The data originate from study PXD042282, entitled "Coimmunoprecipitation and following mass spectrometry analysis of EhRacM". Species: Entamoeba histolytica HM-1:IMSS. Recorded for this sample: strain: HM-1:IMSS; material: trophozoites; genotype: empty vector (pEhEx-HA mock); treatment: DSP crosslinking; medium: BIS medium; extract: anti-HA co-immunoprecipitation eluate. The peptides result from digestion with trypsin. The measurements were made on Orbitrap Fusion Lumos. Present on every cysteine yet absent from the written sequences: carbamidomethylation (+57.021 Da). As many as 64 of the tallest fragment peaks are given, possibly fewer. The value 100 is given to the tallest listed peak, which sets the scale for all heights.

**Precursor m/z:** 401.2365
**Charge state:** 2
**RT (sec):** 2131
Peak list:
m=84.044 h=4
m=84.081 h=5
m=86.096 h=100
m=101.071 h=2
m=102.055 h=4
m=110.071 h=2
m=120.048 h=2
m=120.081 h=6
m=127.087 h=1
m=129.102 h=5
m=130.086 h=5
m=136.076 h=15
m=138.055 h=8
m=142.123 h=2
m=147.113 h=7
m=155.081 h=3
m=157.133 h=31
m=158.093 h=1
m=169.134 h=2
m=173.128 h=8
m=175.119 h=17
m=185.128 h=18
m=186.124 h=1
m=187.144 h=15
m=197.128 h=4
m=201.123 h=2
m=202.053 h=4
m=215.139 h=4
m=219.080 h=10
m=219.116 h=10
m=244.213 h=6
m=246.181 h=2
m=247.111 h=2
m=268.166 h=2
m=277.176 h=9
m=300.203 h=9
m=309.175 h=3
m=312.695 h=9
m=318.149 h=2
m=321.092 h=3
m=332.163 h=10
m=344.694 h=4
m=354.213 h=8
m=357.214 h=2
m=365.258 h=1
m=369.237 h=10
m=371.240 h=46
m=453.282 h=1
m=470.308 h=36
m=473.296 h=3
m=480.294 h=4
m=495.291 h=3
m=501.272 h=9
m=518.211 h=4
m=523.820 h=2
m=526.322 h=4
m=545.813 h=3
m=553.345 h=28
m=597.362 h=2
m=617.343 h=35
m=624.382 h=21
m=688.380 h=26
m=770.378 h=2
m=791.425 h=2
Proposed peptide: LAM(ox)VPVR (confidence 0.99)
Precursor error: +0.8 ppm; Share of listed intensity explained: 73%; Taxon: Entamoeba histolytica; Observed mass: 800.458 Da
Annotation:
86.096: imm L/I
371.240: y3
470.308: y4
617.343: y5
157.133: a2
553.345: y5-CH4SO
688.380: y6
624.382: y6-CH4SO
185.128: b2
175.119: y1
332.163: b3
369.237: p-CH4SO++
219.080: internal AM(ox)
219.116: internal M(ox)V-CO
277.176: y5-CH4SO++
312.695: y6-CH4SO++
354.213: y3-NH3
344.694: y6++
197.128: internal VP
309.175: y5++
268.166: b3-CH4SO
169.134: internal VP-CO
247.111: internal M(ox)V
318.149: internal AM(ox)V
158.093: y1-NH3
453.282: y4-NH3